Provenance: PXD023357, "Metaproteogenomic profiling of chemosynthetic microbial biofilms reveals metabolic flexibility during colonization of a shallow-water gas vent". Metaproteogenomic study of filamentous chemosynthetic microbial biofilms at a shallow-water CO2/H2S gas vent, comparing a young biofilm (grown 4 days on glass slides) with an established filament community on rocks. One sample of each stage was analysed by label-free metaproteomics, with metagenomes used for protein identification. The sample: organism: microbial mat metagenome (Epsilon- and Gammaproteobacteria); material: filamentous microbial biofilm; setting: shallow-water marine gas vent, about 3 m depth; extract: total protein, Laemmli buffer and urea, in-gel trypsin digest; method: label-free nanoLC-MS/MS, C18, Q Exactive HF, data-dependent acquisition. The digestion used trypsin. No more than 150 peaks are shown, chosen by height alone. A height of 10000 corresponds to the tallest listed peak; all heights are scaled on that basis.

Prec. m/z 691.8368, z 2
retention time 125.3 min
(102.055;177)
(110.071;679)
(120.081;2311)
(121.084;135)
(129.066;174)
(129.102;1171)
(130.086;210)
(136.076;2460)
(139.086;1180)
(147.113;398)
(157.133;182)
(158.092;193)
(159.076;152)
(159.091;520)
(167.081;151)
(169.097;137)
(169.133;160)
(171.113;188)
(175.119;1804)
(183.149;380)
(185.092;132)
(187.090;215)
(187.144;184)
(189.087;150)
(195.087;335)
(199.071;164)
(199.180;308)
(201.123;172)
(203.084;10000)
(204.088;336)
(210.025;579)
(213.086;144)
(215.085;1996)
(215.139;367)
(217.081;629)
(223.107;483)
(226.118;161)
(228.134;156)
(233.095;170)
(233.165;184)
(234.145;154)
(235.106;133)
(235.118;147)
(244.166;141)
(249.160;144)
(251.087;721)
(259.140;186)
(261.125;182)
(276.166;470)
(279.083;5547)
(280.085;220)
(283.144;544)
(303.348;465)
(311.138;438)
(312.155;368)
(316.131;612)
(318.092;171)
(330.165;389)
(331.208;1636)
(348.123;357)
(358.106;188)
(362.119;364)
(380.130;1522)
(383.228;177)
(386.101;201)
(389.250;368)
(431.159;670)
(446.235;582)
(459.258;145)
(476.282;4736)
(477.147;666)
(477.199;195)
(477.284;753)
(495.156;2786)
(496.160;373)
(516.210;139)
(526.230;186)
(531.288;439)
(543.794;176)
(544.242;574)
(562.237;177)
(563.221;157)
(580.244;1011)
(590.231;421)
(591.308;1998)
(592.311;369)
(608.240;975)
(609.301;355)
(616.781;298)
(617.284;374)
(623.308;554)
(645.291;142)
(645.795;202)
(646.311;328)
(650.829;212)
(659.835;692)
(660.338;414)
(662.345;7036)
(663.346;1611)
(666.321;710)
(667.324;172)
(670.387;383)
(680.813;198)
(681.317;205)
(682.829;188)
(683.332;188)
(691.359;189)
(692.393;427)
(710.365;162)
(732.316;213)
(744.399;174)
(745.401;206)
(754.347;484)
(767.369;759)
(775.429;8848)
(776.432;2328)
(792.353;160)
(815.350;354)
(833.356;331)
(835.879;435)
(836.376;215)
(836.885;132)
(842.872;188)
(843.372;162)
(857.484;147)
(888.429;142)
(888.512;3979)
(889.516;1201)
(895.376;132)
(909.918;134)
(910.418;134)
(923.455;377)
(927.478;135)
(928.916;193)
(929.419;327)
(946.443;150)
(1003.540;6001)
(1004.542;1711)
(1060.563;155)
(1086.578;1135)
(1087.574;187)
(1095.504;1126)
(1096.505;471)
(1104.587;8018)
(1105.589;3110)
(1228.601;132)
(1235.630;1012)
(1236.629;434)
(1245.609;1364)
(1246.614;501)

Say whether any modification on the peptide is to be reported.
Yes, modified as follows: oxidation on M1.

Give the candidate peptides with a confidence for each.
M[+15.9949]MTDIIADSLTR (prob. 0.95); alternatively MM[+15.9949]TDIIADSLTR (prob. 0.05)

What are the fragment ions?
158.092 = y1-NH3, 175.119 = y1, 187.144 = internal LT-CO, 189.087 = internal TD-CO, 199.071 = internal TD-H2O, 201.123 = internal SL, 215.085 = b2-CH4SO, 215.139 = internal LT, 217.081 = internal TD, 233.095 = internal MT, 251.087 = a2, 259.140 = y2-NH3, 276.166 = y2, 279.083 = b2, 280.085 = b2 iso1, 312.155 = internal TDI-H2O, 316.131 = b3-CH4SO, 330.165 = internal TDI, 348.123 = internal MTD, 362.119 = b3-H2O, 380.130 = b3, 389.250 = y3, 431.159 = b4-CH4SO, 459.258 = y4-NH3, 476.282 = y4, 477.147 = b4-H2O, 477.284 = y4 iso1, 495.156 = b4, 496.160 = b4 iso1, 543.794 = y10-H2O²⁺, 544.242 = b5-CH4SO, 580.244 = a5, 590.231 = b5-H2O, 591.308 = y5, 592.311 = y5 iso1, 608.240 = b5, 659.835 = parent-CH4SO²⁺, 660.338 = parent-CH4SO²⁺ iso1, 662.345 = y6, 663.346 = y6 iso1, 682.829 = parent-H2O²⁺, 683.332 = parent-H2O²⁺ iso1, 775.429 = y7, 776.432 = y7 iso1, 888.512 = y8, 889.516 = y8 iso1, 1003.540 = y9, 1004.542 = y9 iso1, 1086.578 = y10-H2O, 1087.574 = y10-H2O iso1, 1104.587 = y10, 1105.589 = y10 iso1, 1235.630 = y11, 1236.629 = y11 iso1

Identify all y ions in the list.
y1, y2, y3, y4, y5, y6, y7, y8, y9, y10 and y11.